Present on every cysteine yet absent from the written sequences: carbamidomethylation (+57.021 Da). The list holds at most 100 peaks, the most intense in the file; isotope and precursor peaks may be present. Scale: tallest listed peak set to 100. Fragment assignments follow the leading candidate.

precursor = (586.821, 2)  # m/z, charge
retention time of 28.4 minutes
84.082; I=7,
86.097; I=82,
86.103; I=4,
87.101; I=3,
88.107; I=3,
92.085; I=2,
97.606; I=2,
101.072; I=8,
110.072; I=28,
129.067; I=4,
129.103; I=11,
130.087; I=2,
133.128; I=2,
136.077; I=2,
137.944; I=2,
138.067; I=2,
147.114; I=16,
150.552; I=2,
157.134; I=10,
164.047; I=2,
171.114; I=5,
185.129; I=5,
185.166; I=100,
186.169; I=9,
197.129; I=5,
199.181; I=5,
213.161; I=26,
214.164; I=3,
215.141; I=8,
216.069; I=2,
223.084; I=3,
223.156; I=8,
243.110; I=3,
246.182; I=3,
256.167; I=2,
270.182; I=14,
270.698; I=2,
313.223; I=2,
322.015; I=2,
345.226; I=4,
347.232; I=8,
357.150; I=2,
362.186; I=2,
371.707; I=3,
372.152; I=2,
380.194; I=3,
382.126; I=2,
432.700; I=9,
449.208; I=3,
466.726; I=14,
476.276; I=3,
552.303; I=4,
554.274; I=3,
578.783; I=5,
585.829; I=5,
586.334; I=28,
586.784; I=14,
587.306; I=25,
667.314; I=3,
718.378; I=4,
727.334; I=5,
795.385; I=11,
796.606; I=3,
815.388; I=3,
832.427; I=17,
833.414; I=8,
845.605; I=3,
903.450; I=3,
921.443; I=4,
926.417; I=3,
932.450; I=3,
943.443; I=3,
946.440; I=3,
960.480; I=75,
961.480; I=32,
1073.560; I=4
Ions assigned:
147.114,y1 +K
246.182,y2 +V
347.232,y3 +T
476.276,y4 +E
718.378,y6 +NQ
832.427,y7 +N
903.450,y8 +A
960.480,y9 +G
1073.560,y10 +L
213.161,b2 +VL
270.182,b3 +G
129.103,y1-H2O
130.087,y1-NH3
815.388,y7-NH3
943.443,y9-NH3
185.166,a2
129.067,int. GA
171.114,int. LG
243.110,int. NQ
372.152,int. NQE
84.082,K-NH3 immonium
86.097,L/I immonium
101.072,Q immonium
87.101,L/I immonium 13C
186.169,a2 13C
214.164,b2 13C
961.480,y9 13C
Peptide call: VLGANNQETVK (prob. 99%)
PTMs: none
Theoretical neutral mass: 1171.6197 Da
Taxon: Homo sapiens
Stretches of unproven order: N6-Q7

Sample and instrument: Material from Homo sapiens was analysed. Sample details: material: cultured cells; fraction: HILIC fraction 10. MS/MS fragmentation: HCD.